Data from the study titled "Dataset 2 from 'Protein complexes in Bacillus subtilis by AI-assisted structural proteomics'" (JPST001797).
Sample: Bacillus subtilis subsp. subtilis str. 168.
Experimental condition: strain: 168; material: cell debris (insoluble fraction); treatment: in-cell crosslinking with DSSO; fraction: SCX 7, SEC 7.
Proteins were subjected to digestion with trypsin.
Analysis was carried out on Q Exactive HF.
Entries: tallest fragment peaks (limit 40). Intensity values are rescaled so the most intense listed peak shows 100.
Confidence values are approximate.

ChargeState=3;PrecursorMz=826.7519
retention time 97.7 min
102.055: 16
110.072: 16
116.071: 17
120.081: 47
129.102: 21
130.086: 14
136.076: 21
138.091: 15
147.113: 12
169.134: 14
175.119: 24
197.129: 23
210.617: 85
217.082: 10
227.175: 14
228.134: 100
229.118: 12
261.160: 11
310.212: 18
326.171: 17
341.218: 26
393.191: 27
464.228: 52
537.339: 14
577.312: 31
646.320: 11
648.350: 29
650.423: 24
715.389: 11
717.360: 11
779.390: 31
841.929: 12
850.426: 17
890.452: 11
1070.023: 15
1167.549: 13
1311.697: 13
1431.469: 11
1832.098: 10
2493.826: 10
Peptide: LNIPVISAGMDTVTESAMAIAM[Oxidation]AR
P(correct): 99%
Other possibilities: n/a
Modified residues: oxidation on M22 | Formula: C104H180N28O35S3 | Calculated mass: 2477.2328 Da | Error: +0.4 ppm | Intensity explained: 56% | Bonds covered: 12 of 23 | From protein: Inosine-5'-monophosphate dehydrogenase (guaB, P21879) | Precursor neutral mass: 2477.234 Da | Stretches of unproven order: L1-N2, P4-V5, S7-V13, T14-S16, M22-A23
Fragment assignments:
ion	m/z
y1 +R	175.119
y3 +M[Oxidation]A	393.191
y4 +A	464.228
y5 +I	577.312
y6 +A	648.350
y7 +M	779.390
y8 +A	850.426
y11 +TES	1167.549
b2 +LN	228.134
b3 +I	341.218
b5 +PV	537.339
b6 +I	650.423
b13	1311.697
y7-64	715.389
internal-PV-28	169.134
internal-PV	197.129
internal-DT	217.082
internal-IPV	310.212
Imm-E	102.055